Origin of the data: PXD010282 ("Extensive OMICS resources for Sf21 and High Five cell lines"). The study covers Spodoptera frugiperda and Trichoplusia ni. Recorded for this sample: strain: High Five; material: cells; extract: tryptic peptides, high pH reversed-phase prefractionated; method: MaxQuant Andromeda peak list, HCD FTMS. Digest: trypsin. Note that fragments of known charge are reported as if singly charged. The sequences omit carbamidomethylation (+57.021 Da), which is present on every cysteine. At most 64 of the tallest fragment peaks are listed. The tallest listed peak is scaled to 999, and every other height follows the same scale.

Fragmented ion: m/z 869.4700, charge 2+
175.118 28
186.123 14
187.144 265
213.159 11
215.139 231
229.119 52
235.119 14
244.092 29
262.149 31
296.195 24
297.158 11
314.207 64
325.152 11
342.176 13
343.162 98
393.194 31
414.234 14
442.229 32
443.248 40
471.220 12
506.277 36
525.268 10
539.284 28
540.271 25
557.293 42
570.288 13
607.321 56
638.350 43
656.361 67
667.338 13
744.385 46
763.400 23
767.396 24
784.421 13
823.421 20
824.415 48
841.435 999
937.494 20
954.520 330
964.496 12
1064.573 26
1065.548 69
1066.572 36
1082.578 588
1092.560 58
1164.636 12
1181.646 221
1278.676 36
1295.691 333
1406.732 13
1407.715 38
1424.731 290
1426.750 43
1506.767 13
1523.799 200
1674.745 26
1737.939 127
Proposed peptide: TIVENVQLPHTLMSR
Est. probability: 99%
Precursor mass error: +0.6 ppm | Explained intensity: 94% | Bonds covered: 13 of 14 | Stretches of unproven order: T1-I2
Interpreted peaks:
175.118,y1
187.144,a2
213.159,IV internal
215.139,b2
229.119,VE internal
235.119,PH internal
244.092,EN internal
262.149,y2
296.195,b3-18
314.207,b3
325.152,VEN-18 internal
342.176,NVQ internal
343.162,VEN internal
393.194,y3
442.229,VENV internal
443.248,b4
471.220,ENVQ internal
506.277,y4
539.284,b5-18
540.271,b5-17
557.293,b5
607.321,y5
638.350,b6-18
656.361,b6
744.385,y6
767.396,b7-17
784.421,b7
823.421,y7-18
824.415,y7-17
841.435,y7
937.494,y8-17
954.520,y8
1064.573,y9-18
1065.548,y9-17
1082.578,y9
1181.646,y10
1295.691,y11
1406.732,y12-18
1407.715,y12-17
1424.731,y12
1506.767,y13-17
1523.799,y13
1737.939,prec